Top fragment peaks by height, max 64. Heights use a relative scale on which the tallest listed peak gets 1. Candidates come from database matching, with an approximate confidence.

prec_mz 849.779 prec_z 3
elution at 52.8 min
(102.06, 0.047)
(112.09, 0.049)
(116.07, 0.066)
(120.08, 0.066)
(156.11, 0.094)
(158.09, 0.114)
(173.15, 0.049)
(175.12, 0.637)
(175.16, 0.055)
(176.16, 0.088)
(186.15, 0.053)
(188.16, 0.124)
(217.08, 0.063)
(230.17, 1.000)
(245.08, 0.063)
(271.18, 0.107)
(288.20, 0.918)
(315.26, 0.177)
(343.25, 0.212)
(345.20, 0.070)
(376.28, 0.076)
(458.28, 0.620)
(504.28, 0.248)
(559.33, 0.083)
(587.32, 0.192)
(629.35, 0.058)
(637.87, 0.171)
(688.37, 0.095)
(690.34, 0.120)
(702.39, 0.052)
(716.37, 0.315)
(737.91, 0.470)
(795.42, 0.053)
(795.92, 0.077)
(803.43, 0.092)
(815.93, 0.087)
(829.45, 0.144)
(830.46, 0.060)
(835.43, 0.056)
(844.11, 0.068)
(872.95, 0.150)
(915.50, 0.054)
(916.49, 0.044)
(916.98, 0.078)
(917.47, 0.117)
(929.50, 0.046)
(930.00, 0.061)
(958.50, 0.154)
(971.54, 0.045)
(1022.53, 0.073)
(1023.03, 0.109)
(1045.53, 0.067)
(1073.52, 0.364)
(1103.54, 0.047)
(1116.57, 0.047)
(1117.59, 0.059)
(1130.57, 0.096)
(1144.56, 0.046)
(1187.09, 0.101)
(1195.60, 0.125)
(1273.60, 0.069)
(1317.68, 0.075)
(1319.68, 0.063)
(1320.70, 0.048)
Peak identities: y_1 +R = 175.12, y_2 +I = 288.20, y_4 +SE = 504.28, y_6 +GE = 690.34, y_7 +L = 803.43, y_8 +N = 917.47, y_9 2+ +K(+229.16) = 637.87, y_10 2+ +E = 702.39, y_11 2+ +A = 737.91, y_12 2+ +D = 795.42, y_14 2+ +LE = 916.49, y_16 2+ +EE = 1045.53, b_1 +(+229.16)-L = 343.25, b_2 +D = 458.28, b_3 +E = 587.32, b_4 +E = 716.37, b_5 +L = 829.45, b_6 +E = 958.50, b_7 +D = 1073.52, b_8 +A = 1144.56, b_9 +E = 1273.60, b_10 2+ +K(+229.16) = 815.93, b_11 2+ +N = 872.95, b_12 2+ +L = 929.50, b_14 2+ +GE = 1022.53, b_16 2+ +SE = 1130.57, y_1-NH3 = 158.09, y_2-NH3 = 271.18, a_1 = 315.26, a_3 = 559.33, a_4 = 688.37, a_8 = 1116.57, precursor-NH3 3+ = 844.11, ES internal = 217.08, DE internal = 245.08, imm. E = 102.06, imm. R-NH3 = 112.09, cleaved tag = 230.17, y_12 2+ iso1 = 795.92, y_14 2+ iso1 = 916.98, b_12 2+ iso1 = 930.00, b_14 2+ iso1 = 1023.03
Top candidate: (+229.16)-LDEELEDAEK(+229.16)NLGESEIR
Match confidence: 0.99
Chemical formula: C102[13C]8H181N25[15N]2O41 | Calculated monoisotopic mass: 2546.3117 Da | Matched intensity: 84% | Bond coverage: 15 of 17 | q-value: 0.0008 | Protein: 26S proteasome non-ATPase regulatory subunit 6 (Psmd6, Q99JI4) | Taxon: Mus musculus

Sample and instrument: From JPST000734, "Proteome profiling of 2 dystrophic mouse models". Sample species: Mus musculus. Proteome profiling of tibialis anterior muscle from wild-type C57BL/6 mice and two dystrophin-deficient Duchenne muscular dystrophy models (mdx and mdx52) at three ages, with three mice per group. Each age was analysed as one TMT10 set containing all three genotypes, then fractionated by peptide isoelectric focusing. Sample details: strain: C57BL/6 background; material: tibialis anterior muscle; health: mixed: healthy and Duchenne muscular dystrophy models; multiplexed genotypes: wild type, mdx, mdx52 (3 mice each); fraction: IEF fraction 13. Digestion enzyme: trypsin. Mass spectrometer Q Exactive, fragmentation HCD.